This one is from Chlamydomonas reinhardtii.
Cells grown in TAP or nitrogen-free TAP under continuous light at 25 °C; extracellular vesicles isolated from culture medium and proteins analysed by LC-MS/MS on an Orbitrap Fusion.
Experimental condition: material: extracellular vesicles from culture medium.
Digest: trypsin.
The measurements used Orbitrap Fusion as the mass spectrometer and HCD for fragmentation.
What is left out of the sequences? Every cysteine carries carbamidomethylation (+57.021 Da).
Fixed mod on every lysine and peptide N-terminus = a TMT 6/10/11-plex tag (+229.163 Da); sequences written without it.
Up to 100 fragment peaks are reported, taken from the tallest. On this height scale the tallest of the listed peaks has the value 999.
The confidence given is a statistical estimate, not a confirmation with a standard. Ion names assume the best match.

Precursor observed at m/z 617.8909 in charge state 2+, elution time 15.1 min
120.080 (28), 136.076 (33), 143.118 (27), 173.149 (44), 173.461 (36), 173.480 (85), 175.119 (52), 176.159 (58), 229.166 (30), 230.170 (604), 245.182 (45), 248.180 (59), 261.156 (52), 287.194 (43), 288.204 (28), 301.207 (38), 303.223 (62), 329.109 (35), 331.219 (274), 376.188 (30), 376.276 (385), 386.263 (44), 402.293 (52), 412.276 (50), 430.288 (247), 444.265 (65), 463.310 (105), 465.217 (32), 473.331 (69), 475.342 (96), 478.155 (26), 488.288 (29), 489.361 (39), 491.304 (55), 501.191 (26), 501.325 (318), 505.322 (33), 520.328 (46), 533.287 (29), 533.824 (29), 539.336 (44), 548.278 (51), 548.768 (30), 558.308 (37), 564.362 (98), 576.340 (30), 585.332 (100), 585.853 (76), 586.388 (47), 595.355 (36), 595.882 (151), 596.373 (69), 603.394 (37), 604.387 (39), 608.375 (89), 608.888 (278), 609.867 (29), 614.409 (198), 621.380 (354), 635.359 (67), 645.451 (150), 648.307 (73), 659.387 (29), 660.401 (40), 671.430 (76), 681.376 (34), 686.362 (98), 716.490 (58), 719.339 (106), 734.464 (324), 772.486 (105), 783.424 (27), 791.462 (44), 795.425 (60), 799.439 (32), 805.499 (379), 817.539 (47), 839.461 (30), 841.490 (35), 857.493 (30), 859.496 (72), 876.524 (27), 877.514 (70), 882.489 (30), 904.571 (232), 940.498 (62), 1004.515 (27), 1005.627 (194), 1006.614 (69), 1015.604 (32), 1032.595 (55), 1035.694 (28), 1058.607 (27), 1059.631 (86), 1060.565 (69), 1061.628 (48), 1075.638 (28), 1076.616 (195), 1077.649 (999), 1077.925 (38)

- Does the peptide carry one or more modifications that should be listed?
  Modifications to report: none.

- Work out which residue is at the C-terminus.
  K, lysine.

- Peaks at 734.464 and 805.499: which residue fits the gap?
  A residue mass of 71.037, that of alanine (A), matches the observed gap of 71.035.

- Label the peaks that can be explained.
  376.276: y1+ +K, 463.310: y2+ +S, 564.362: y3+ +T, 621.380: y4+ +G, 734.464: y5+ +L, 805.499: y6+ +A, 904.571: y7+ +V, 331.219: b1+ +T, 430.288: b2+ +V, 501.325: b3+ +A, 614.409: b4+ +L, 671.430: b5+ +G, 772.486: b6+ +T, 412.276: b2-H2O+, 303.223: a1+, 402.293: a2+, 473.331: a3+, 608.888: parent-H2O++, 230.170: whole tag

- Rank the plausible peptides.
  TVALGTSK
Estimated confidence: 99%

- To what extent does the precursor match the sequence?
  Calc. m/z 617.8922, error -2.1 ppm.

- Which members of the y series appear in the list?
  y1, y2, y3, y4, y5, y6 and y7.

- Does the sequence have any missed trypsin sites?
  None present.